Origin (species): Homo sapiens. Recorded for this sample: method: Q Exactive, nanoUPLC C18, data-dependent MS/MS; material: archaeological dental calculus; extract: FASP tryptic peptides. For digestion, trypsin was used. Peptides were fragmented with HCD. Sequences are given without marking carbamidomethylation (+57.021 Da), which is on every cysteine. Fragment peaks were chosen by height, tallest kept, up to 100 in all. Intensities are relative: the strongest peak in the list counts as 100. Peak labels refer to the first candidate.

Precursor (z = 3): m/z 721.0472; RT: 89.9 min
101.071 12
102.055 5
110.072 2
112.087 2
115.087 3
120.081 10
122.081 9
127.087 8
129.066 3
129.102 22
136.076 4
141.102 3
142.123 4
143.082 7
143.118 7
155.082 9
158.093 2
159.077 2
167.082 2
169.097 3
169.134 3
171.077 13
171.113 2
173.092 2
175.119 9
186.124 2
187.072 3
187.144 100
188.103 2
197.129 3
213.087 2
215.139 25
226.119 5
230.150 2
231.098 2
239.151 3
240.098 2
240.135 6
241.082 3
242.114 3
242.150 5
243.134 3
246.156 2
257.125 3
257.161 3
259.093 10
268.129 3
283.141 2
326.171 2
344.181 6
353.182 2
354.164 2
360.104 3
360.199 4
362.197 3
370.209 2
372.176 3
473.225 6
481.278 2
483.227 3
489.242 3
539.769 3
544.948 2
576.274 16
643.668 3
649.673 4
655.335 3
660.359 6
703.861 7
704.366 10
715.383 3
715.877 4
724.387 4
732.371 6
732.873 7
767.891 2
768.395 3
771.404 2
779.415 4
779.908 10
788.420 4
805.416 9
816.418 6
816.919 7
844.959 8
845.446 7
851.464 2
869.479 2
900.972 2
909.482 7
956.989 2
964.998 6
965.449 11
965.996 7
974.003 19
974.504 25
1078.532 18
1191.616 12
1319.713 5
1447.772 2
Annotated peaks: 101.071 [Imm-Q], 102.055 [Imm-E], 112.087 [Imm-R-NH3], 158.093 [y1-NH3], 175.119 [y1], 187.144 [a2], 197.129 [b2-H2O], 215.139 [b2], 230.150 [int(TK)], 231.098 [int(EE-CO)], 241.082 [int(EE-H2O)], 242.150 [int(LQ)], 243.134 [int(IE)], 246.156 [y2], 257.125 [int(QQ)], 257.161 [int(QK)], 259.093 [int(EE)], 326.171 [b3-H2O], 344.181 [b3], 354.164 [int(IEE-H2O)], 360.199 [y3], 370.209 [int(LQQ)], 372.176 [int(IEE)], 473.225 [b4], 483.227 [y8^2], 489.242 [y4], 539.769 [y9^2], 576.274 [y5], 649.673 [y16^3], 660.359 [y11^2], 704.366 [y6], 715.877 [y12-NH3^2], 724.387 [y12^2], 779.415 [y13-H2O^2], 779.908 [y13-NH3^2], 788.420 [y13^2], 805.416 [y7], 844.959 [y14^2], 900.972 [y15-NH3^2], 909.482 [y15^2], 964.998 [y16-H2O^2], 965.449 [y8], 974.003 [y16^2], 974.504 [y16^2 13C], 1078.532 [y9], 1191.616 [y10], 1319.713 [y11], 1447.772 [y12]
Best match: TIEELQQKILCTKSENAR (very high)
Calculated mass: 2160.1209 Da
Error: -0.5 ppm
Bond coverage: 16 of 17
Source protein: Keratin, type I cuticular Ha1 (KRT31, Q15323)
Protein positions: 109-126
Species: Homo sapiens
Measured neutral mass: 2160.120 Da
Residues whose order the peaks leave open: T1-I2